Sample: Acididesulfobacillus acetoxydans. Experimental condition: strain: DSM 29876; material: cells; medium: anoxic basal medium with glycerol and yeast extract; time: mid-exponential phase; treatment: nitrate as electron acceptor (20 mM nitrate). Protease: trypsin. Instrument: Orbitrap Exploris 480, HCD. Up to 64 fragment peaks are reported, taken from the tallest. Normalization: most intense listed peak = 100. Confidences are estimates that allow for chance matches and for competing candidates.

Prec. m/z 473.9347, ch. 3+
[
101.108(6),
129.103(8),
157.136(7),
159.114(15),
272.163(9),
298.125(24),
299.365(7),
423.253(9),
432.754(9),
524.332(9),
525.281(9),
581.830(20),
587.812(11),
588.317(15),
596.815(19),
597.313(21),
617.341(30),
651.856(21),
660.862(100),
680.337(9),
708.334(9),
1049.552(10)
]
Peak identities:
101.11: imm. K
129.10: y1-H2O
159.11: a2
272.16: internal SAI
525.28: y9 2+
581.83: y10 2+
617.34: y11 2+
651.86: y12-H2O 2+
660.86: y12 2+
708.33: b7
1049.55: y9
Ranked matches:
* VSAIADILPILEK, carrying a calcium ion in place of two protons (+37.947 Da) at an undetermined site - 0.40